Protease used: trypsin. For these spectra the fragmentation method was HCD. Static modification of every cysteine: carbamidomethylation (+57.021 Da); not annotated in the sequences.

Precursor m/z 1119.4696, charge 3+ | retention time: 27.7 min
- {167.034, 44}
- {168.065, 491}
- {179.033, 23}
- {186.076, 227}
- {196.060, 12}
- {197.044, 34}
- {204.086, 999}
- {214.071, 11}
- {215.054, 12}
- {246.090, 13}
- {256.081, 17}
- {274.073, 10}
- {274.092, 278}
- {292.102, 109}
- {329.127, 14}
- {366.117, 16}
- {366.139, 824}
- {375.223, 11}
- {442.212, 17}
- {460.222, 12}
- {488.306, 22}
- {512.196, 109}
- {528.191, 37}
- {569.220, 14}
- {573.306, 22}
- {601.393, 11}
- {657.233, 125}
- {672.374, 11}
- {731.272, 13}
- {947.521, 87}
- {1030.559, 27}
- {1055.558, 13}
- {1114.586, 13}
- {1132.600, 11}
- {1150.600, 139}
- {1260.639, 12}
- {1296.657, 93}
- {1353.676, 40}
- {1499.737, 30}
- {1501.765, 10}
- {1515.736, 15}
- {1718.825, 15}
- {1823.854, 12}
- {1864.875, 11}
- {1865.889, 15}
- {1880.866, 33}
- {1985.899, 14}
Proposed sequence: NMTLLVEK carrying about 2409 Da of N-glycan of unsettled composition (very likely)
Peaks accounted for: 168.065 HexNAc-2H2O oxonium, 186.076 HexNAc-H2O oxonium, 204.086 HexNAc oxonium, 246.090 b2, 274.092 NeuAc-H2O oxonium, 292.102 NeuAc oxonium, 329.127 b3-H2O, 366.139 HexHexNAc oxonium, 375.223 y3, 442.212 b4-H2O, 460.222 b4, 488.306 y4, 512.196 HexHexNAcFuc oxonium, 528.191 Hex2HexNAc oxonium, 573.306 b5, 601.393 y5, 657.233 HexHexNAcNeuAc oxonium, 672.374 b6, 947.521 Y0, 1150.600 Y1, 1296.657 Y1+Fuc, 1353.676 Y2, 1499.737 Y2+Fuc, 1515.736 Y3